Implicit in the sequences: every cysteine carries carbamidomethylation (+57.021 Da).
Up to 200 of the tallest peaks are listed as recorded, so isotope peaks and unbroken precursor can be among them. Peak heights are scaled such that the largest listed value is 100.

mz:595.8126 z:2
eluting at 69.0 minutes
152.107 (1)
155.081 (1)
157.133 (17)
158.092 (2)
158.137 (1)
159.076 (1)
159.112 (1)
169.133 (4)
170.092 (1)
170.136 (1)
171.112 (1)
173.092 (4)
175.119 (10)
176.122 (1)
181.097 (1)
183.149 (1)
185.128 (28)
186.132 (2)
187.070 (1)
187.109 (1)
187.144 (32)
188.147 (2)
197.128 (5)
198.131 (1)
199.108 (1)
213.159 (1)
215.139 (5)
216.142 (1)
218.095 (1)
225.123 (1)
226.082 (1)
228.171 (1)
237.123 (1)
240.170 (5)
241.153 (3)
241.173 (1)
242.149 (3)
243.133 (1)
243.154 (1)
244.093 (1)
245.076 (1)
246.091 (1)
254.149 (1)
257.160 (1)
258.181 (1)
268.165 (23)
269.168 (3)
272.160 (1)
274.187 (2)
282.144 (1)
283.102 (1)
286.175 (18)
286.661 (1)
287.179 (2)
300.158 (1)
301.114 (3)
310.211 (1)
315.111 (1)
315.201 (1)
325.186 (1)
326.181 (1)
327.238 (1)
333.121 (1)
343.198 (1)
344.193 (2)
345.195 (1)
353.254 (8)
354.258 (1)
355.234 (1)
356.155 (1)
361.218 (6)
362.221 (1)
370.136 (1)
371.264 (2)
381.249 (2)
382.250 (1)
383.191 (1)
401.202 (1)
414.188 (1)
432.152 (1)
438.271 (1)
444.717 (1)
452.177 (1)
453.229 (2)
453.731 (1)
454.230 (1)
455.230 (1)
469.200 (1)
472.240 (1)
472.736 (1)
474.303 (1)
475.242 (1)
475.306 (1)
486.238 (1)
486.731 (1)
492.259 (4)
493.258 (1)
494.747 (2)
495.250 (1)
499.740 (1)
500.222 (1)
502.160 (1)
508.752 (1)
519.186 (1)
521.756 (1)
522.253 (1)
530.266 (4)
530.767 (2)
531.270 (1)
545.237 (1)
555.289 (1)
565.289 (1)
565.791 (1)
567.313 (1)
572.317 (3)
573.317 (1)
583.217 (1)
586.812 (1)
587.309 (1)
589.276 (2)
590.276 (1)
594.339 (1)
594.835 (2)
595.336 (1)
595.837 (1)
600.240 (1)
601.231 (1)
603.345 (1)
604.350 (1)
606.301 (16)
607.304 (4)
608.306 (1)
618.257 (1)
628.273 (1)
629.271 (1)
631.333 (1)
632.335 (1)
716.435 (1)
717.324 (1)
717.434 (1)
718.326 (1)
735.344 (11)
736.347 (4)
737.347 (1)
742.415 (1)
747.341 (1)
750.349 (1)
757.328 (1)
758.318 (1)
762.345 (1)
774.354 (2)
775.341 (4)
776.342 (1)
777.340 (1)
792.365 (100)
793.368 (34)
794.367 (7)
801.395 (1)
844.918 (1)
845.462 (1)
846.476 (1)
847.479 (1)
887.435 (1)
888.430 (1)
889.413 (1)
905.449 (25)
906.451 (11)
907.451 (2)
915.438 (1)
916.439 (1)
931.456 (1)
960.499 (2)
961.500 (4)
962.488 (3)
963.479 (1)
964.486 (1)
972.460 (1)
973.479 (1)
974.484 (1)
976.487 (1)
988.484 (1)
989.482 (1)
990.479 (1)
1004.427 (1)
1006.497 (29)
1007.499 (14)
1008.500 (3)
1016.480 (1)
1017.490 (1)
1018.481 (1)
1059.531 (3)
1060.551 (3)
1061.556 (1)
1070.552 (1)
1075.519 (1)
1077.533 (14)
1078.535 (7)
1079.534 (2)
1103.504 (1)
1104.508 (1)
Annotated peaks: {"792.365": "y7", "793.368": "y7 13C", "187.144": "int. TI-CO", "1006.497": "y9", "185.128": "b2", "905.449": "y8", "268.165": "b3-H2O", "286.175": "b3", "157.133": "a2", "606.301": "y5", "1077.533": "y10", "1007.499": "y9 13C", "735.344": "y6", "906.451": "y8 13C", "175.119": "y1", "794.367": "y7 13C2", "1078.535": "y10 13C", "361.218": "y3", "215.139": "int. TI", "197.128": "int. TI-H2O", "173.092": "int. AT", "607.304": "y5 13C", "492.259": "y4", "530.266": "y10-H2O++", "775.341": "y7-NH3", "736.347": "y6 13C", "1059.531": "y10-H2O", "1008.500": "y9 13C2", "269.168": "b3-H2O 13C", "301.114": "int. GEN", "188.147": "int. TI-CO 13C", "774.354": "y7-H2O", "381.249": "b4-H2O", "274.187": "y2", "186.132": "b2 13C", "287.179": "b3 13C", "907.451": "y8 13C2", "530.767": "y10-H2O++ 13C", "453.229": "y8++", "1079.534": "y10 13C2", "494.747": "y9-H2O++", "589.276": "y5-NH3", "344.193": "y3-NH3", "158.092": "y1-NH3", "343.198": "int. ATIG", "272.160": "int. TIG", "776.342": "y7-NH3 13C", "187.070": "int. GE", "988.484": "y9-H2O", "989.482": "y9-H2O 13C", "187.109": "int. SV", "257.160": "y2-NH3", "171.112": "int. IG", "158.137": "a2 13C", "254.149": "int. TIG-H2O", "586.812": "prec-H2O++", "493.258": "y4 13C", "495.250": "y9-H2O++ 13C", "246.091": "int. NM", "888.430": "y8-NH3", "159.112": "int. SV-CO", "432.152": "int. GENM", "362.221": "y3 13C", "737.347": "y6 13C2", "438.271": "b5-H2O", "159.076": "int. GE-CO", "453.731": "y8++ 13C", "176.122": "y1 13C", "990.479": "y9-H2O 13C2", "155.081": "int. AT-H2O", "315.111": "int. NMS-H2O", "216.142": "int. TI 13C", "244.093": "int. EN", "887.435": "y8-H2O", "587.309": "prec-H2O++ 13C", "258.181": "a3", "590.276": "y5-NH3 13C", "333.121": "int. NMS", "401.202": "int. TIGE", "608.306": "y5 13C2", "345.195": "y3-NH3 13C", "382.250": "b4-H2O 13C", "444.717": "y8-NH3++", "198.131": "int. TI-H2O 13C", "531.270": "y10-H2O++ 13C2", "218.095": "int. NM-CO", "283.102": "int. GEN-H2O", "226.082": "int. EN-H2O", "777.340": "y7-NH3 13C2", "567.313": "b6-H2O"}
Top hit: IATIGENMSVR 0.99
Modified residues: none
Chemical formula: C49H87N15O17S
Monoisotopic mass: 1189.6125 Da
Precursor mass error: -1.6 ppm
Share of listed intensity explained: 85%
Cleavages seen: 10 of 10
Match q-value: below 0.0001
From protein: Elongation factor Ts (tsf, Q5LRZ5)
Organism: Ruegeria pomeroyi
Observed mass: 1189.611 Da

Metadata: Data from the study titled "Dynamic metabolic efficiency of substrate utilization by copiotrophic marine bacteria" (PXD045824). Organisms in this study: Alteromonas macleodii and Ruegeria pomeroyi DSS-3. Protease: trypsin. MS instrument: Orbitrap Fusion.